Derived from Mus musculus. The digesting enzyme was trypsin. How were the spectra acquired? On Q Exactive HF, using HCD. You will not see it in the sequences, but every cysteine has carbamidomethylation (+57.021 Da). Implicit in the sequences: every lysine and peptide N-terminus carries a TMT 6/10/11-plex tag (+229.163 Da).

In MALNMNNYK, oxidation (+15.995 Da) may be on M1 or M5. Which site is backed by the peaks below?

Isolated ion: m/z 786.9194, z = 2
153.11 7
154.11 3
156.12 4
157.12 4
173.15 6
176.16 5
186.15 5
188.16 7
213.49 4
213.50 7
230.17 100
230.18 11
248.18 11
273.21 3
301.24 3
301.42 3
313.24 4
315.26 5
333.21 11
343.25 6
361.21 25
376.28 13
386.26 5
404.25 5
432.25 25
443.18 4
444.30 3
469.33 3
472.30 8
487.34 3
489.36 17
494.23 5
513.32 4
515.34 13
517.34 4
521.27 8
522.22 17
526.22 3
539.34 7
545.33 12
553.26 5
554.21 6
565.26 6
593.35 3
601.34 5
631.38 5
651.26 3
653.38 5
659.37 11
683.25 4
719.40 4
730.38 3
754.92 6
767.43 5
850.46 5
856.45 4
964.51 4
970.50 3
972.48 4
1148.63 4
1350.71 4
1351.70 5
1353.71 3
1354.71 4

It is M5, and not M1, that fits b1 at 361.21, b2 at 432.25 and b3 at 545.33. The site is M5, that is, MALNM[Oxidation]NNYK.

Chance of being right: 99%
Annotation:
230.17: whole tag
333.21: a1
361.21: b1
376.28: y1
404.25: a2
432.25: b2
517.34: a3
539.34: y2
545.33: b3
631.38: a4
653.38: y3
659.37: b4
754.92: p-CH4SO²⁺
767.43: y4
850.46: y5-CH4SO
856.45: b6-CH4SO
964.51: y6-CH4SO
970.50: b7-CH4SO
1148.63: y8-CH4SO